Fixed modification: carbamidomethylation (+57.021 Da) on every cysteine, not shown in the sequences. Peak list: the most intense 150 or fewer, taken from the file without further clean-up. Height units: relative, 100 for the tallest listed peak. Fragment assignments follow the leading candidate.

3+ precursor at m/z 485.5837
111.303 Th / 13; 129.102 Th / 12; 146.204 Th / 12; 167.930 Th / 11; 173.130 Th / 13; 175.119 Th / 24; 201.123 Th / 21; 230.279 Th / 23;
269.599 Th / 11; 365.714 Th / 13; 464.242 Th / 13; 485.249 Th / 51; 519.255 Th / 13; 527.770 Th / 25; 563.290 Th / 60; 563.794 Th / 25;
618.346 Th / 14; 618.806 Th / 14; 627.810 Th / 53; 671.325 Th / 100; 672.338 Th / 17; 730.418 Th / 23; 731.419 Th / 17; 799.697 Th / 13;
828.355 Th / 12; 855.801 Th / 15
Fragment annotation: 175.12 y1 +R, 527.77 y9++, 563.29 y10++ +A, 627.81 y11++ +E, 671.33 y12++ +S, 201.12 b2 +LS, 519.26 y9-NH3++, 618.81 y11-H2O++, 173.13 a2, 563.79 y10++ iso1
Candidate peptides: {"LSEAPENRPTNAR": "90%"}
Modified residues: none
Elemental formula: C59H99N21O22
Calculated monoisotopic mass: 1453.7274 Da
Mass error: +1.3 ppm
Bonds covered: 5 of 12
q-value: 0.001
Species: Toxoplasma gondii
Stretches of unproven order: P5-A12

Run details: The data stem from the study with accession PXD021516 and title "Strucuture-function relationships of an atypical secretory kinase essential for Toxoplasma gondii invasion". Origin (species): Toxoplasma gondii GT1. The digestion used trypsin. The instrument was Q Exactive Plus.